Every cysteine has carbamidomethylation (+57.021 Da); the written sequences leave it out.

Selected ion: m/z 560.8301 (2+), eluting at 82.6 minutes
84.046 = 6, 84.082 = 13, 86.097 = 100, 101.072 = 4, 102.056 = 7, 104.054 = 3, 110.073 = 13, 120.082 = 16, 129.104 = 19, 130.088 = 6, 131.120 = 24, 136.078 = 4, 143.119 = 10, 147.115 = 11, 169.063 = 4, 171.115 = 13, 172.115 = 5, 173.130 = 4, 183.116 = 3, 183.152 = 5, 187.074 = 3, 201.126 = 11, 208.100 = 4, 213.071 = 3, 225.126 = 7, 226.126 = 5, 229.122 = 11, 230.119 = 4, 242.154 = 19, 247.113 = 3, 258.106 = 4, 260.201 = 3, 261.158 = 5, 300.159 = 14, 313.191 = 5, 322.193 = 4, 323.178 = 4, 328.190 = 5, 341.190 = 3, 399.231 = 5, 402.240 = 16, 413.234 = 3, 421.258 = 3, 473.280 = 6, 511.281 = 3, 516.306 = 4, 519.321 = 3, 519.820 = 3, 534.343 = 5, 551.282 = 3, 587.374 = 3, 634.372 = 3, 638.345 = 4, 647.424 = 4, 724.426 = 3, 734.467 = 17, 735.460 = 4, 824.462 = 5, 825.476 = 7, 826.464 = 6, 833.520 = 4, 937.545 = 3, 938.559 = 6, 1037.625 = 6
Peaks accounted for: 86.097 [immonium L/I], 734.467 [y6], 120.082 [immonium F], 102.056 [a1], 84.046 [immonium E-H2O], 534.343 [y4], 647.424 [y5], 169.063 [b2-H2O], 322.193 [y2], 833.520 [y7], 187.074 [b2], 421.258 [y3]
Candidate: EGTVSLLVFR (0.90)
Molecular formula: C51H85N13O15
Theoretical neutral mass: 1119.6288 Da
Mass error: +15.0 ppm
Cleavages seen: 7 of 9
Species: Homo sapiens
Termini: one end was not made by the enzyme
Stretches of unproven order: E1-G2, F9-R10

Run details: Species of origin: Homo sapiens. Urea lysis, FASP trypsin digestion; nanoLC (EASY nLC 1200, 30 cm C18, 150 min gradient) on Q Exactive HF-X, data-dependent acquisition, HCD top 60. Recorded for this sample: strain: HK-2; material: cells. The peptides come from proteins digested with trypsin. Method used for fragmentation: HCD.